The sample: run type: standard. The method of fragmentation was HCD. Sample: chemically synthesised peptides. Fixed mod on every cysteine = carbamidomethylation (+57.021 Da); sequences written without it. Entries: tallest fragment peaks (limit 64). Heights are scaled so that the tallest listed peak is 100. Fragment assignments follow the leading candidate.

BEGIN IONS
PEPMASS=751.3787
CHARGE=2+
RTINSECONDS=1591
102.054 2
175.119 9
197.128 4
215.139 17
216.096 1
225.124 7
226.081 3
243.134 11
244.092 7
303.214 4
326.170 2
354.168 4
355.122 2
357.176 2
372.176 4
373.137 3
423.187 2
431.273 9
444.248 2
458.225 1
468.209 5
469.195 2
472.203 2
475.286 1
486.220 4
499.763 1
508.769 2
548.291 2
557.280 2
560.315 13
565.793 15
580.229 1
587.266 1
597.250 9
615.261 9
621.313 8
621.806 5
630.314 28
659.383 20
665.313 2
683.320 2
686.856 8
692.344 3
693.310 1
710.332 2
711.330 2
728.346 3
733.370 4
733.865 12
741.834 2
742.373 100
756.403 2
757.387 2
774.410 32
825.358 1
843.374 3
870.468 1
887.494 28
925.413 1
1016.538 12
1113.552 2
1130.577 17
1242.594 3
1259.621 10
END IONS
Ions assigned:
175.119 → y1
303.214 → y2
431.273 → y3
560.315 → y4
659.383 → y5
774.410 → y6
887.494 → y7
444.248 → y7^2
1016.538 → y8
508.769 → y8^2
1130.577 → y9
565.793 → y9^2
1259.621 → y10
630.314 → y10^2
686.856 → y11^2
243.134 → b2
372.176 → b3
486.220 → b4
615.261 → b5
728.346 → b6
843.374 → b7
756.403 → y6-H2O
757.387 → y6-NH3
870.468 → y7-NH3
499.763 → y8-H2O^2
1113.552 → y9-NH3
557.280 → y9-NH3^2
1242.594 → y10-NH3
621.313 → y10-H2O^2
621.806 → y10-NH3^2
225.124 → b2-H2O
354.168 → b3-H2O
468.209 → b4-H2O
469.195 → b4-NH3
597.250 → b5-H2O
710.332 → b6-H2O
825.358 → b7-H2O
925.413 → b8-NH3
102.054 → a1
215.139 → a2
458.225 → a4
587.266 → a5
742.373 → parent-H2O^2
216.096 → int EN-CO
226.081 → int EN-H2O
244.092 → int EN
355.122 → int ENE-H2O
357.176 → int LEN
373.137 → int ENE
472.203 → int NELD
Suggested sequence: ELENELDVEQKR (confident)
PTMs: none | Chemical formula: C62H104N18O25 | Backbone bonds with an ion: 11 of 11 | Observed mass: 1500.743 Da | Order taken from the database: none